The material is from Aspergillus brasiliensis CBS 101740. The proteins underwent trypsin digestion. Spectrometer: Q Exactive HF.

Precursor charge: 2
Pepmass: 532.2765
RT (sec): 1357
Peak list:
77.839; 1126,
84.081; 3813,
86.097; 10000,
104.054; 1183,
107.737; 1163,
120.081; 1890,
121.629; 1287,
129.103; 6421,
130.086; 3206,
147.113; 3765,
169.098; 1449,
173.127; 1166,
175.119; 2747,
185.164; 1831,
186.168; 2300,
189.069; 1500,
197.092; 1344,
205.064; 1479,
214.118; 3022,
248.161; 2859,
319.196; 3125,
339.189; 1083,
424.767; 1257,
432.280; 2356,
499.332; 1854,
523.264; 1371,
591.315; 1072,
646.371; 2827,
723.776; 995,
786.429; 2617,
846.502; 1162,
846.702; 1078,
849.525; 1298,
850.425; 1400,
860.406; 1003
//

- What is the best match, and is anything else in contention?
  1. VNGM(+15.99)DVLATK - 99%

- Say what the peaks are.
  K-NH3 immonium = 84.081 | L/I immonium = 86.097 | M immonium = 104.054 | y1-H2O = 129.103 | y1-NH3 = 130.086 | y1 = 147.113 | b2-NH3 = 197.092 | GM(+15.99) internal = 205.064 | b2 = 214.118 | y2 = 248.161 | y3 = 319.196 | y4 = 432.280 | parent-H2O++ = 523.264 | y6 = 646.371 | y8-CH4SO = 786.429 | y8 = 850.425

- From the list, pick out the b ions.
  b2.

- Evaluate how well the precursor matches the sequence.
  Theoretical m/z 532.2762; mass error +0.5 ppm.

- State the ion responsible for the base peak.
  The peak at m/z 86.097 belongs to L/I immonium, i.e. the immonium ion of leucine or isoleucine.